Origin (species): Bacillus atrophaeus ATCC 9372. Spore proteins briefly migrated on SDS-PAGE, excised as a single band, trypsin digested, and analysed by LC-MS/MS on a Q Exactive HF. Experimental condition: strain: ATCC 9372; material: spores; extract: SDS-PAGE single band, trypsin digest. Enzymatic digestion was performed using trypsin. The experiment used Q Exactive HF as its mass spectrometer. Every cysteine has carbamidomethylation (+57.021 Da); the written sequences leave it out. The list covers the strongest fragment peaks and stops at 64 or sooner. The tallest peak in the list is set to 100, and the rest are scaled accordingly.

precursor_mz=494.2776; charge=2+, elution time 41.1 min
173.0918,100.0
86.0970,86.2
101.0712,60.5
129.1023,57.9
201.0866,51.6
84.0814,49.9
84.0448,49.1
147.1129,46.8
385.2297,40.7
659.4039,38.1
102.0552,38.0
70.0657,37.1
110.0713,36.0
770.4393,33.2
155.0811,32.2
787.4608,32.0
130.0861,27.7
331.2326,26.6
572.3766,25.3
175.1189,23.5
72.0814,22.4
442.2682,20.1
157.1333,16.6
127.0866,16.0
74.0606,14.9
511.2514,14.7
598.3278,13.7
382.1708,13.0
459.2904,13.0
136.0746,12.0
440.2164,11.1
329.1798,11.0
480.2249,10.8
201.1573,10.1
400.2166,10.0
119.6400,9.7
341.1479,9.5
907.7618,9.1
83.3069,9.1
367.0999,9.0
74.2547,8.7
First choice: AEQSLQALK
Confidence: almost certain, 99%
Alternative assignments: none
PTMs: none | Calculated mass: 986.5397 Da | Error: +1.0 ppm | Explained intensity: 72% | Backbone bonds with an ion: 6 of 8 | Residues whose order the peaks leave open: A1-E2, A7-L8
Explained peaks:
a2	173.0918
immonium L/I	86.0970
immonium Q	101.0712
y1-H2O	129.1023
b2	201.0866
immonium K-NH3	84.0814
immonium E-H2O	84.0448
y1	147.1129
y7-H2O++	385.2297
y6	659.4039
immonium E	102.0552
y7-NH3	770.4393
y7	787.4608
y1-NH3	130.0861
y3	331.2326
y5	572.3766
y4-NH3	442.2682
b5-H2O	511.2514
y4	459.2904
QSL internal	329.1798
SLQA internal	400.2166